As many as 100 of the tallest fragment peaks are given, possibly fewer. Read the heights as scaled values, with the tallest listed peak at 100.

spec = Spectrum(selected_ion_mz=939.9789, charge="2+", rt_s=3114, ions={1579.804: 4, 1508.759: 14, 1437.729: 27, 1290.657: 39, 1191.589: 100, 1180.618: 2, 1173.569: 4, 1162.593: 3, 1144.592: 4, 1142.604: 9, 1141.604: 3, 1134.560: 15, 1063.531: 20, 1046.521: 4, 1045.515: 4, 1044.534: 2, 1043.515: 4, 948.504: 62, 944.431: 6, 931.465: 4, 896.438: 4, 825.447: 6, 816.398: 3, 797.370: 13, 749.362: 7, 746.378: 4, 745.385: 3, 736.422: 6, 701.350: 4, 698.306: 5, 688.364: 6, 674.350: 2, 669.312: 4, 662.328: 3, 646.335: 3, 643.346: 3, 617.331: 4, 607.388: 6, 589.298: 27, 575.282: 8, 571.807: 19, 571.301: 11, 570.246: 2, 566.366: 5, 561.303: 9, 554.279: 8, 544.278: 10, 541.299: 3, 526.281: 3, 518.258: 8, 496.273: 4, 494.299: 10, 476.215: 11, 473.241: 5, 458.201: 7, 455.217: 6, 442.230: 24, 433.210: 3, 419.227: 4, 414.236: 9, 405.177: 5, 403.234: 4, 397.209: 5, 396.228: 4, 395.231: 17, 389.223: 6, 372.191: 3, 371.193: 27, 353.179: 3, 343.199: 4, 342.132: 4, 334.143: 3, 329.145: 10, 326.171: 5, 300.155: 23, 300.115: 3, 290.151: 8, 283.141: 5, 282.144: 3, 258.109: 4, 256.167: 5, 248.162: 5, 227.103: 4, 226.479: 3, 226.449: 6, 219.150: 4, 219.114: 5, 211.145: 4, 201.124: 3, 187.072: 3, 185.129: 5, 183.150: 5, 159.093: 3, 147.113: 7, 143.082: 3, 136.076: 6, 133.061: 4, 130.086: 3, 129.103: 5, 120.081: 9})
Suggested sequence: ADIAAFVGADPDELVFTK, very high
Modified residues: none
Molecular formula: C86H131N19O28
Precursor error: +1.1 ppm
Intensity explained: 66%
Cleavages seen: 15 of 17
Neutral mass: 1877.943 Da
Residues the ladder does not order: A1-D2, P11-D12
Peak labels:
  120.081 Imm-F
  129.103 y1-H2O
  130.086 y1-NH3
  143.082 internal-AA
  147.113 y1
  185.129 internal-IA
  187.072 b2
  219.114 internal-AF
  248.162 y2
  256.167 internal-IAA
  282.144 b3-H2O
  290.151 internal-AAF
  300.155 b3
  342.132 internal-PDE
  343.199 a4
  353.179 b4-H2O
  371.193 b4
  395.231 y3
  403.234 internal-IAAF
  414.236 a5
  442.230 b5
  455.217 internal-PDEL
  494.299 y4
  554.279 internal-PDELV
  561.303 a6
  589.298 b6
  607.388 y5
  688.364 b7
  701.350 internal-PDELVF
  736.422 y6
  745.385 b8
  746.378 y14-NH3++
  931.465 b10
  948.504 y8
  1045.515 y9-H2O
  1046.521 y9-NH3
  1063.531 y9
  1134.560 y10
  1173.569 y11-H2O
  1191.589 y11
  1290.657 y12
  1437.729 y13
  1508.759 y14
  1579.804 y15

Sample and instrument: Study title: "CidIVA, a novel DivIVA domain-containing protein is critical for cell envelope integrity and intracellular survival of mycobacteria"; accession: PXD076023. Sample conditions: organism: Mycobacterium smegmatis; material: cell lysate immunoprecipitate; treatment: anti-FLAG pull-down; time: 12 h growth. Enzyme: trypsin. Instrument: orbitrap (fragmentation by HCD).